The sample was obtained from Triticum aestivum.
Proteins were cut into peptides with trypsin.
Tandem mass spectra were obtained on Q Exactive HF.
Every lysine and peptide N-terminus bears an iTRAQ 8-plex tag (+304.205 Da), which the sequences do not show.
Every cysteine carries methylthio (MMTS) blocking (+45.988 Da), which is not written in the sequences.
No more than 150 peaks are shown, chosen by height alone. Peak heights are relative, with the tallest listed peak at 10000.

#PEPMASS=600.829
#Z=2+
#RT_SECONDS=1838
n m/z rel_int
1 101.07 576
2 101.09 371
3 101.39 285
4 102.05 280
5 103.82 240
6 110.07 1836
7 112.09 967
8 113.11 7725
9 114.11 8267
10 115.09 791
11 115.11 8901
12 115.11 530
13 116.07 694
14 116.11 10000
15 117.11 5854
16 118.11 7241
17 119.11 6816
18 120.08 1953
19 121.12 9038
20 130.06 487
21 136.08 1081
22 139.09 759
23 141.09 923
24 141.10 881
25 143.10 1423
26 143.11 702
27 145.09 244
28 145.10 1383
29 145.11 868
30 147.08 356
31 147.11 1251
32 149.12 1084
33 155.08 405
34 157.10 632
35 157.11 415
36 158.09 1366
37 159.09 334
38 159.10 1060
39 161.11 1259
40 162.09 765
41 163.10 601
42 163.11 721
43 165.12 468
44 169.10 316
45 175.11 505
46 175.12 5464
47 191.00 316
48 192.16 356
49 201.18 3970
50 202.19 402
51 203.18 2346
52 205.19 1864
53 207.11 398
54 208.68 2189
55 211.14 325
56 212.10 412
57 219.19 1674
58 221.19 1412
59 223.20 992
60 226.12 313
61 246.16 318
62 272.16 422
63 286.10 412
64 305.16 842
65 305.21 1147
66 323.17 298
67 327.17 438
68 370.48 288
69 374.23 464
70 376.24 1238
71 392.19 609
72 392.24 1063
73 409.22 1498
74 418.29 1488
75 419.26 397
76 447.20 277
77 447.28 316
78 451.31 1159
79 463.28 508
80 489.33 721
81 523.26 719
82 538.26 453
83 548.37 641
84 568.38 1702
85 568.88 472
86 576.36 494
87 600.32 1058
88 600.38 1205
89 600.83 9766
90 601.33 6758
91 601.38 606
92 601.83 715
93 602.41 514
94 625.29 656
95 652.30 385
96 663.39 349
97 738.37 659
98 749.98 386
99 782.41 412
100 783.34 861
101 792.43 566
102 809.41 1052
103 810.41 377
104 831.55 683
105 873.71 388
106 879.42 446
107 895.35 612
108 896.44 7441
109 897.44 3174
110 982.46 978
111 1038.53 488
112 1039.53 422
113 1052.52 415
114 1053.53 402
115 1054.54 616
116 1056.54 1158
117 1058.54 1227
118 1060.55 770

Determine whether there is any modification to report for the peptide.
No modifications to list.

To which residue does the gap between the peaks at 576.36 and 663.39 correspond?
A gap of 87.03 fits serine (S), residue mass 87.03.

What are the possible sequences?
SALSESFR 0.99

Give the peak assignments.
102.05 is immonium E, 112.09 is immonium R-NH3, 113.11 is reporter, 114.11 is reporter, 115.11 is reporter, 115.11 is reporter, 116.11 is reporter, 117.11 is reporter, 118.11 is reporter, 119.11 is reporter, 121.12 is reporter, 157.11 is y1-H2O+, 158.09 is y1-NH3+, 175.12 is y1+, 305.16 is y2-NH3+, 392.19 is y3-NH3+, 392.24 is b1+, 409.22 is y3+, 463.28 is b2+, 538.26 is y4+, 548.37 is a3+, 576.36 is b3+, 600.83 is precursor++, 601.33 is precursor++ 13C, 601.83 is precursor++ 13C2, 625.29 is y5+, 663.39 is b4+, 738.37 is y6+, 792.43 is b5+, 809.41 is y7+, 810.41 is y7+ 13C

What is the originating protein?
2-hydroxyacyl-CoA lyase (LOC123072164, A0A9R1FQN0), residues 540 to 547 (not unique: other genes encoding it, 2).

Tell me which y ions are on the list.
y1, y3, y4, y5, y6 and y7.